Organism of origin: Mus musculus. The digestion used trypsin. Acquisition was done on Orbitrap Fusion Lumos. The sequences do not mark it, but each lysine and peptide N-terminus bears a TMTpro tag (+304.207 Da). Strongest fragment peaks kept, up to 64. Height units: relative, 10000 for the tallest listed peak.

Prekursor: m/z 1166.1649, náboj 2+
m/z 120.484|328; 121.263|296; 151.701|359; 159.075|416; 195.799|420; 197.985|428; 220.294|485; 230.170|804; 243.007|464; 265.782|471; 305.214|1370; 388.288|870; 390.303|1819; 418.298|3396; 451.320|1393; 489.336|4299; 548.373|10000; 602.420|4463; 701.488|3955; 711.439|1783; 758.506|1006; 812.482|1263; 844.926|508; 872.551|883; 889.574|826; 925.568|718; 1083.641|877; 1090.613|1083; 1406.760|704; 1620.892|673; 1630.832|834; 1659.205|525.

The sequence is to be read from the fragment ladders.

The precursor ion (m/z 1166.1649, charge 2+) has a neutral mass of 2330.315 Da.

y ladder as read from the C-terminus, with water plus a proton (19.018) as the base:
y1 451.320: +432.302 = K(+304.21)
y2 548.373: +97.053 = P
y3 711.439: +163.066 = Y
y4 812.482: +101.043 = T
y5 925.568: +113.086 = L/I
y7 1083.641: +158.073 = a gap that may be A + S, or G + T (this step gives no order)
y ion 1630.832: +547.191 = an open gap
Last y ion to MH+: 700.49 = an open gap

b series read N-terminus first; origin at a proton (1.007):
b1 418.298: +417.291 = L/I with the terminal +304.21
b2 489.336: +71.038 = A
b3 602.420: +113.084 = L/I
b4 701.488: +99.068 = V
b5 758.506: +57.018 = G
b6 872.551: +114.045 = N
b ion 1090.613: +218.062 = a gap that may be A + M(+15.99), or M + S (this step gives no order)
b ion 1406.760: +316.147 = an open gap
b ion 1620.892: +214.132 = a gap that may be L/I + T (this step gives no order)
Subtracting water and the last b ion from MH+: 692.42 = an open gap

Across the two ladders, b 1090.613 to the complement of y 1083.641: 158.08 = a gap that may be A + S, or G + T (this step gives no order)

These singly charged ions give only part of the sequence: LALVGN[gap 218.062][gap 158.08][gap 158.073]LTYPK. Read L as L or I.

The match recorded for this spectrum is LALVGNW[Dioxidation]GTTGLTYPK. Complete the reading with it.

Gap 218.062 -> W[Dioxidation] (218.069)
Gap 158.08 -> GT (158.069)
Gap 158.073 -> TG (158.069)
Peptide mass: 2330.313 Da (calculated).

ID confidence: 90%
Annotation: y1 at 451.320, y2 at 548.373, y3 at 711.439, y4 at 812.482, y5 at 925.568, y7 at 1083.641, y12 at 1630.832, b1 at 418.298, b2 at 489.336, b3 at 602.420, b4 at 701.488, b5 at 758.506, b6 at 872.551, b7 at 1090.613, b11 at 1406.760, b13 at 1620.892, a1 at 390.303, int(GT) at 159.075, cleaved tag at 305.214